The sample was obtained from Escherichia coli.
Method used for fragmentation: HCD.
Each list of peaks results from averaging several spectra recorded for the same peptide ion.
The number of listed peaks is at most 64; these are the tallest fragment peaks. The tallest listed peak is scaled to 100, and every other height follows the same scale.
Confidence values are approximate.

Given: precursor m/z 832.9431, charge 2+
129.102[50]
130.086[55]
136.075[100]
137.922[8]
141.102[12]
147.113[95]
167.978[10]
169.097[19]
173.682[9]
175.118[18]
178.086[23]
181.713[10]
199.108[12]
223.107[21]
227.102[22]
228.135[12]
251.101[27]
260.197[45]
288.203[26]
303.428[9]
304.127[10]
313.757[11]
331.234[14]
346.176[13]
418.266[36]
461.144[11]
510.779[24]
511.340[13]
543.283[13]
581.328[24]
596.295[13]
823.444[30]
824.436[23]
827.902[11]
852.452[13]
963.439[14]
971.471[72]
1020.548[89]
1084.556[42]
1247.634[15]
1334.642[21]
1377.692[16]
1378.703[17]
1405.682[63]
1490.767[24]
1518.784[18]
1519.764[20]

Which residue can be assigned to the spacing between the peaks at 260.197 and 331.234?
The separation is 71.037, consistent with alanine (A) at residue mass 71.037.

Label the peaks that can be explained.
147.113 y1 | 260.197 y2 | 331.234 y3 | 418.266 y4 | 581.328 y5 | 823.444 y7 | 511.340 b4 | 971.471 b8 | 1084.556 b9 | 1247.634 b10 | 1334.642 b11 | 1405.682 b12 | 1518.784 b13 | 129.102 y1-H2O | 130.086 y1-NH3 | 1377.692 y12-H2O | 1490.767 y13-H2O | 824.436 precursor-NH3(2+) | 223.107 internal YS-CO | 251.101 internal YS | 461.144 internal C[Carbamidomethyl]GNE | 136.075 imm(Y) | 1378.703 y12-H2O iso1 | 1519.764 b13 iso1

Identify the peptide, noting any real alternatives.
RLLQC[Carbamidomethyl]GNEIYSAIK
Estimated probability: 99%

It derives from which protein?
Lipopolysaccharide core heptose(II)-phosphate phosphatase (ais, P45565), residues 129 to 142.

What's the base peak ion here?
The ion at m/z 136.075 is imm(Y), corresponding to the immonium ion of tyrosine.

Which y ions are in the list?
y1, y2, y3, y4, y5 and y7.